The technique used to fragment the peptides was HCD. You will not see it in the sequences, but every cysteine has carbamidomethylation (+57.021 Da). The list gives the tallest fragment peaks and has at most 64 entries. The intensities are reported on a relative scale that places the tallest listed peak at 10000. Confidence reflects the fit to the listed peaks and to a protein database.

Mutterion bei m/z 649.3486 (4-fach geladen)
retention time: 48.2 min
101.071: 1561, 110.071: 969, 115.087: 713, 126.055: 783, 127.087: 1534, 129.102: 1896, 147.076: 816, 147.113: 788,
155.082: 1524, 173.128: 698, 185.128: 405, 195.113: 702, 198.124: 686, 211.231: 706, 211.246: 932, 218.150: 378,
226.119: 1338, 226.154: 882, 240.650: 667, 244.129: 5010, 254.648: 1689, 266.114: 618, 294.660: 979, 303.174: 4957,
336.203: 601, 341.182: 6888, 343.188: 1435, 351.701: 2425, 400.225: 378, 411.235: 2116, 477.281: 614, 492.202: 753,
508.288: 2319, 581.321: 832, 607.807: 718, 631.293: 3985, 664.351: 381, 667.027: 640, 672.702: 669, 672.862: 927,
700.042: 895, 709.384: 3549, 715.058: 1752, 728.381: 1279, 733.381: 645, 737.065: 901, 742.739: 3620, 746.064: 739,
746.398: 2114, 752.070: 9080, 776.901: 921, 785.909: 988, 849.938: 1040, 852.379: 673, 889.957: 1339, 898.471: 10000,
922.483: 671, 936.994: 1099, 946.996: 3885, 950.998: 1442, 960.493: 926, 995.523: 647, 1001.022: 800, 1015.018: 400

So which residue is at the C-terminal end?
Glutamine (Q).

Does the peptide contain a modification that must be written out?
No, nothing to report.

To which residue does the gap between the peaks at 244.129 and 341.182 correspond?
The gap is 97.053, which matches proline (P), residue mass 97.053.

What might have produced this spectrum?
KPQGPPPPPQGGRPPRPAQGQQPPQ - 0.99

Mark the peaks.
[(101.071, "Q immonium"), (127.087, "internal-GP-CO"), (147.076, "y1"), (155.082, "internal-GP"), (195.113, "internal-PP"), (226.119, "y2-H2O"), (226.154, "b2"), (244.129, "y2"), (254.648, "b5^2"), (294.660, "b6-NH3^2"), (303.174, "b6^2"), (336.203, "b3-H2O"), (341.182, "y3"), (343.188, "b7-NH3^2"), (351.701, "b7^2"), (400.225, "b8^2"), (411.235, "b4"), (508.288, "b5"), (581.321, "b17^3"), (709.384, "b21^3"), (752.070, "b22^3"), (785.909, "y15^2"), (849.938, "y16^2"), (889.957, "y17-NH3^2"), (898.471, "y17^2"), (946.996, "y18^2"), (995.523, "y19^2")]

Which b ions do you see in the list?
b2, b4, b5, b6, b7, b8, b17, b21 and b22.

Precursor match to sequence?
Theoretical m/z 649.3479; mass error +1.0 ppm.

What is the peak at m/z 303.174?
Peak m/z 303.174 -> b6^2: the first 6 residues (KPQGPP), charge 2+.

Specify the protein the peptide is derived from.
Basic salivary proline-rich protein 4 (PRB4, P10163), residues 286 to 310.